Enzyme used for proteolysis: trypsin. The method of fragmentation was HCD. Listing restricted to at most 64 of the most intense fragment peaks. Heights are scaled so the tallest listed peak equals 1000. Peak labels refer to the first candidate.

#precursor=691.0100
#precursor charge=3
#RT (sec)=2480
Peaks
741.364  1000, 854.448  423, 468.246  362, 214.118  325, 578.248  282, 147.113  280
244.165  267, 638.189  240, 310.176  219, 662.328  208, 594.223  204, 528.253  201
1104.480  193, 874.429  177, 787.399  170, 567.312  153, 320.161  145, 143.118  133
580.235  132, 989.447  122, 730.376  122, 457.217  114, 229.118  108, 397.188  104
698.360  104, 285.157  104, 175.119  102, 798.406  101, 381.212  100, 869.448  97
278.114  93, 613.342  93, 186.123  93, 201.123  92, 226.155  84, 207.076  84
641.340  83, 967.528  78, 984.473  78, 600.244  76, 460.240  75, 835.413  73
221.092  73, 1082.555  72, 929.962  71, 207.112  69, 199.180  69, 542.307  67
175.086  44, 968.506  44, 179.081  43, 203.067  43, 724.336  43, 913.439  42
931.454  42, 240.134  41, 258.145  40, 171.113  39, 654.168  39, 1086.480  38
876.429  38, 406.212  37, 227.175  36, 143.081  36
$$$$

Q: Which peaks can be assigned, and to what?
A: y1 = 147.113, a2 = 186.123, int IL-CO = 199.180, int DI-CO = 201.123, int DS = 203.067, b2 = 214.118, int GY = 221.092, int IL = 227.175, int DI = 229.118, int VSA-H2O = 240.134, int VSA = 258.145, b3 = 285.157, y2 = 310.176, int GYV = 320.161, y3 = 381.212, int GRQD = 457.217, y4 = 468.246, y5 = 567.312, b7-NH3 = 724.336, y6 = 730.376, b7 = 741.364, y7 = 787.399, b8 = 854.448, y8 = 874.429, b9 = 967.528, y9 = 989.447, b10 = 1082.555, y10-H2O = 1086.480, y10 = 1104.480

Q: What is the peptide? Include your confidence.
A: {"(carb)-GIAGRQDILDDSGYVSAYK": "confident"}